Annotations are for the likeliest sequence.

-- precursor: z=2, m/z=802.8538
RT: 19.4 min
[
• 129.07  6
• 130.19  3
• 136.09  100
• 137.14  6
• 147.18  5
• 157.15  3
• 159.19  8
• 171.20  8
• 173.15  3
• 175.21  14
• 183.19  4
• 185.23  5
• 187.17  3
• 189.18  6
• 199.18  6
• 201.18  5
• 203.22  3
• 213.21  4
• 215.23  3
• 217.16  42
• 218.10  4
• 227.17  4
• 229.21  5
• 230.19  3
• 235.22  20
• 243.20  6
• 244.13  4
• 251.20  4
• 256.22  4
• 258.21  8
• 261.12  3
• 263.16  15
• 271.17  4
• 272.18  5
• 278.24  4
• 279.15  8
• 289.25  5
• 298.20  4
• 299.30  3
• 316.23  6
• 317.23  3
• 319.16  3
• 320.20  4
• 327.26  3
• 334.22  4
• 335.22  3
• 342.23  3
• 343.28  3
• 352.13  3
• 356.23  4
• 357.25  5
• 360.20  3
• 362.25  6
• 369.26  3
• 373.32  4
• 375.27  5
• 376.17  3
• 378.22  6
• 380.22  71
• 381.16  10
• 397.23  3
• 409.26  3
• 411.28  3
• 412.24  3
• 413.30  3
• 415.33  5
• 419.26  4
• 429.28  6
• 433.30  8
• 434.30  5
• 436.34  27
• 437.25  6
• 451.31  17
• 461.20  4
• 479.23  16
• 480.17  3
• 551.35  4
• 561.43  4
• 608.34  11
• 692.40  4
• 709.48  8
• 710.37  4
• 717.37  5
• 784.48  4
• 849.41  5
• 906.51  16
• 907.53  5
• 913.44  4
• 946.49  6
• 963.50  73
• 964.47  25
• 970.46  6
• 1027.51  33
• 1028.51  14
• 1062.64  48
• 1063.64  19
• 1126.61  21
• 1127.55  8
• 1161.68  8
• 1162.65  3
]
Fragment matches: 175.21 -> y1, 289.25 -> y2, 436.34 -> y3, 551.35 -> y4, 608.34 -> y5, 709.48 -> y6, 913.44 -> y8, 970.46 -> y9, 1027.51 -> y10, 1126.61 -> y11, 217.16 -> b2, 380.22 -> b3, 479.23 -> b4, 157.15 -> y1-H2O, 272.18 -> y2-NH3, 419.26 -> y3-NH3, 199.18 -> b2-H2O, 362.25 -> b3-H2O, 461.20 -> b4-H2O, 189.18 -> a2, 352.13 -> a3, 451.31 -> a4, 136.09 -> imm Y, 381.16 -> b3 isotope, 437.25 -> y3 isotope, 480.17 -> b4 isotope, 710.37 -> y6 isotope, 1028.51 -> y10 isotope, 1127.55 -> y11 isotope
Putative peptide: TDYVVGGGM(+15.99)TGDFNR
Conf.: almost certain, 99%
Monoisotopic mass: 1603.6937 Da | Mass error: -0.4 ppm | Matched intensity: 48% | Backbone bonds with an ion: 12 of 14 | Protein match: Spidroin-2 isoform X1 (409486, A0A7M7MP74) | Species: Apis mellifera | Observed mass: 1603.693 Da | Residues whose order the peaks leave open: T1-D2, G8-M9

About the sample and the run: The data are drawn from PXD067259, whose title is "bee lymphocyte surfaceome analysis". organism=Apis mellifera. Cleaved with trypsin. The mass spectrometer used was Orbitrap Exploris 240, with HCD as the fragmentation method. Fragment m/z values are accurate only to about 0.5.